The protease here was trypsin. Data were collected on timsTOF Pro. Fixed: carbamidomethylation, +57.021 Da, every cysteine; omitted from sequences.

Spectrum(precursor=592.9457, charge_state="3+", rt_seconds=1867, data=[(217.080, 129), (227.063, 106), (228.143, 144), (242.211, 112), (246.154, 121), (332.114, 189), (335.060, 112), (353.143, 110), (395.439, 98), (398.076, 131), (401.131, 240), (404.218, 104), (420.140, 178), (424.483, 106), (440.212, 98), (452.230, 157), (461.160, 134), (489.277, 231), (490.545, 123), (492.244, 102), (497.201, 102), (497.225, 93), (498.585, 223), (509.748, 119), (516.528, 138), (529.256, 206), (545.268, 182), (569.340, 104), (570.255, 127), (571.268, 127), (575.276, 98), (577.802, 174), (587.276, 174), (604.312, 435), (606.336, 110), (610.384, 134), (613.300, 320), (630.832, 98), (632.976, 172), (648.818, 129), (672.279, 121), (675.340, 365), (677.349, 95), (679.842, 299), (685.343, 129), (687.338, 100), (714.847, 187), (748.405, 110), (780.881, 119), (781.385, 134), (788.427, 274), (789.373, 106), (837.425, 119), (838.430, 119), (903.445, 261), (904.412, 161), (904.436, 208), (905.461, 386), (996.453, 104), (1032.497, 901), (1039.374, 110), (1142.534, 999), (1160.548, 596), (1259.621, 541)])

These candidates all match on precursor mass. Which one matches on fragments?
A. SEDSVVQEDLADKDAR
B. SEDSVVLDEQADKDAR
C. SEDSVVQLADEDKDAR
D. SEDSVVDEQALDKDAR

A
How many b and y ions match? 14 for A, 10 for B, 10 for C and 10 for D.

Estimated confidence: confident
What each peak is: 217.080 -> b2, 228.143 -> y2-H2O, 246.154 -> y2, 332.114 -> b3, 401.131 -> b4-H2O, 452.230 -> y8^2+, 489.277 -> y4, 587.276 -> prec-NH3^3+, 604.312 -> y5, 675.340 -> y6, 679.842 -> y12^2+, 714.847 -> y13-NH3^2+, 780.881 -> y14^2+, 781.385 -> y14^2+ 13C, 788.427 -> y7, 903.445 -> y8, 1032.497 -> y9, 1142.534 -> y10-H2O, 1160.548 -> y10, 1259.621 -> y11